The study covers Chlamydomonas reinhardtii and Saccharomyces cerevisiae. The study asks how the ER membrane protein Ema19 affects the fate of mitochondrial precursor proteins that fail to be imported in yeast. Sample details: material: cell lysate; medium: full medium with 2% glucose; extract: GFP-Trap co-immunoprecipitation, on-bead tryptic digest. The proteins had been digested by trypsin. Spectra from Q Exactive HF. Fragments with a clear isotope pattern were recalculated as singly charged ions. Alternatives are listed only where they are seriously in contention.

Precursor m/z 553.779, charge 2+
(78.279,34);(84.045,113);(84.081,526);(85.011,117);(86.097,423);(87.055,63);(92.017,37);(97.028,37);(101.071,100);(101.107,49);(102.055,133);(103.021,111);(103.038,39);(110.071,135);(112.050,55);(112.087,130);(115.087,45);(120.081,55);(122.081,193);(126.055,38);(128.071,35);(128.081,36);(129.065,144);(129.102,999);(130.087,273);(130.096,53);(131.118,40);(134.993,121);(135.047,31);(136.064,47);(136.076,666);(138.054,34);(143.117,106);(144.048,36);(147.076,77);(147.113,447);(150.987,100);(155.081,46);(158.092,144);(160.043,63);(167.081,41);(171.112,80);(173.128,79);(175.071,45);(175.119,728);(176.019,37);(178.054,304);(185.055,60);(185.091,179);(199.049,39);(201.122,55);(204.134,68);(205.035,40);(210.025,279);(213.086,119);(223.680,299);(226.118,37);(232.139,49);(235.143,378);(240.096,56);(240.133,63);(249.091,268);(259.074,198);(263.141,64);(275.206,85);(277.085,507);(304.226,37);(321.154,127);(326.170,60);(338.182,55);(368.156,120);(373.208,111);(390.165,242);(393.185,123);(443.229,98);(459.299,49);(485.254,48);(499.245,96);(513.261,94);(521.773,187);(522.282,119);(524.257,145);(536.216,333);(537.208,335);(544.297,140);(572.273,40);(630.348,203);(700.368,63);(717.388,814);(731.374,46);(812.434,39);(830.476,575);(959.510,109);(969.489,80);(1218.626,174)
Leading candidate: M(+15.99)ELSTRPEK
Confidence: 0.99
Competing matches: none
Calculated mass: 1105.5438 Da; Share of listed intensity explained: 43%; Backbone bonds with an ion: 6 of 8; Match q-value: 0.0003; Organism: Saccharomyces cerevisiae; Observed mass: 1105.543 Da; Stretches of unproven order: T5-R6, P7-E8
Peak identities: [(84.045, "imm(E-18)"), (84.081, "imm(K-17)"), (86.097, "imm(L/I)"), (101.107, "imm(K)"), (102.055, "imm(E)"), (112.087, "imm(R-17)"), (129.102, "y1-18"), (130.087, "y1-17"), (147.113, "y1"), (213.086, "b2-64"), (249.091, "a2"), (259.074, "b2-18"), (277.085, "b2"), (326.170, "b3-64"), (373.208, "y3"), (390.165, "b3"), (630.348, "y5"), (700.368, "y6-17"), (717.388, "y6"), (830.476, "y7"), (959.510, "y8")]